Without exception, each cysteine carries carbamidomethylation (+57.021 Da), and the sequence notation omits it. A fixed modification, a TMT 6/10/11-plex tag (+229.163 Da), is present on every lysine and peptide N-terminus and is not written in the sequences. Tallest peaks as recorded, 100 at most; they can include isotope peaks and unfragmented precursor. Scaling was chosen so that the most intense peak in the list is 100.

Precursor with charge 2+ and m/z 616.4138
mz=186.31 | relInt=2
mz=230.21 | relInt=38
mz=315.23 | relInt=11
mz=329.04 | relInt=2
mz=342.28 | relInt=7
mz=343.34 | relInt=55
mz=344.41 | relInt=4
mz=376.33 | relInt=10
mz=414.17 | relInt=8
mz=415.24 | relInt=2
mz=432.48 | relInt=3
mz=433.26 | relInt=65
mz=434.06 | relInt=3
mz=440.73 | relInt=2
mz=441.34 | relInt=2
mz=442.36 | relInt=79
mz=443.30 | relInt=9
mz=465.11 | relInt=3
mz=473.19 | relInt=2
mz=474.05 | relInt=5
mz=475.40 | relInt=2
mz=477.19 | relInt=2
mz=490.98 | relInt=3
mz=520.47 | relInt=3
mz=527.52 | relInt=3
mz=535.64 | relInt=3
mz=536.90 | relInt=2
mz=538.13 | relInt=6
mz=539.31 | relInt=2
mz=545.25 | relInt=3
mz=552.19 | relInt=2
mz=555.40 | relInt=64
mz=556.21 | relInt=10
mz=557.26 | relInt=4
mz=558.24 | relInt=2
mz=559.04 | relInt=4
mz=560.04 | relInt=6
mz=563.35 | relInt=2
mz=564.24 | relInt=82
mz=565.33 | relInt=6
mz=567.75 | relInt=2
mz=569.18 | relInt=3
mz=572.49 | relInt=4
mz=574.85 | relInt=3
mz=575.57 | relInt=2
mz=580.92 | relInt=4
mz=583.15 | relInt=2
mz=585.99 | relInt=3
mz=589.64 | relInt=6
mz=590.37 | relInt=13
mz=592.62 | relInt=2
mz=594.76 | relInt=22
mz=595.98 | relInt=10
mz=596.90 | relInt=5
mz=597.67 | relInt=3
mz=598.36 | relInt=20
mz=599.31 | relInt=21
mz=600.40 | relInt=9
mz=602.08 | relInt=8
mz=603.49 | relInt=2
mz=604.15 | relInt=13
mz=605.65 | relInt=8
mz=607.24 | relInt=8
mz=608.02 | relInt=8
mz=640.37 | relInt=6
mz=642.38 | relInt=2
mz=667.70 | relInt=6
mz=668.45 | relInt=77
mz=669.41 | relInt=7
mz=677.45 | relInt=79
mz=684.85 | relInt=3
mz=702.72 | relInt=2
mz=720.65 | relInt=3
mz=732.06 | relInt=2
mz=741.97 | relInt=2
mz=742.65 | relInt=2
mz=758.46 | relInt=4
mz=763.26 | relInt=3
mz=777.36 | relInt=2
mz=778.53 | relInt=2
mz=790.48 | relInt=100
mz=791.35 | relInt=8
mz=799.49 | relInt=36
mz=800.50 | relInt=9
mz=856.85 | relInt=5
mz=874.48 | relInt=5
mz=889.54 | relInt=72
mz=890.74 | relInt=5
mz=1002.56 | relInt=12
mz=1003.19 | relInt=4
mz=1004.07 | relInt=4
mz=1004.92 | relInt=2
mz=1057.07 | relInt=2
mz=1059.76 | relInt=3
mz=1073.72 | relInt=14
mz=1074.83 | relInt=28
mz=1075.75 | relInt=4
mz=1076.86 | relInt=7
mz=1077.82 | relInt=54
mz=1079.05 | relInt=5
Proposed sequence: LVLLMGK - confident, 99%
Modified residues: only the fixed ones | Elemental formula: C52[13C]8H108N10[15N]2O12S | Calculated mass: 1230.8139 Da | Precursor mass error: -0.7 ppm | Backbone bonds with an ion: 6 of 6 | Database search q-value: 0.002 | Peptide ends: one end was not made by the enzyme | Stretches of unproven order: none
Peak annotations: 315.23 = a1, 343.34 = b1, 376.33 = y1, 414.17 = a2, 433.26 = y2, 434.06 = y2 iso1, 442.36 = b2, 443.30 = b2 iso1, 555.40 = b3, 556.21 = b3 iso1, 564.24 = y3, 565.33 = y3 iso1, 607.24 = precursor-18(2+), 668.45 = b4, 669.41 = b4 iso1, 677.45 = y4, 790.48 = y5, 791.35 = y5 iso1, 799.49 = b5, 800.50 = b5 iso1, 889.54 = y6, 890.74 = y6 iso1

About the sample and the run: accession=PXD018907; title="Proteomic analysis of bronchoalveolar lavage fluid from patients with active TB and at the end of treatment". Sample species: Homo sapiens. Exploratory study of the host proteome in bronchoalveolar lavage fluid supernatant from tuberculosis patients, comparing active pretreatment TB cases with clinically cured patients at the end of standard 6-month therapy (one of whom later relapsed). All ten patient samples were multiplexed in a single TMT 10-plex set and fractionated into 10 fractions before LC-MS. Conditions of this sample: material: bronchoalveolar lavage fluid supernatant; mixed groups: active TB pretreatment and end of treatment in one TMT set; extract: albumin and IgG depleted, C18 StageTip fractionated peptides; fraction: fraction 10. enzyme=trypsin. MS2 spectra: CID, acquired on Orbitrap Fusion Lumos. Expect fragment mass errors of up to 0.5 m/z.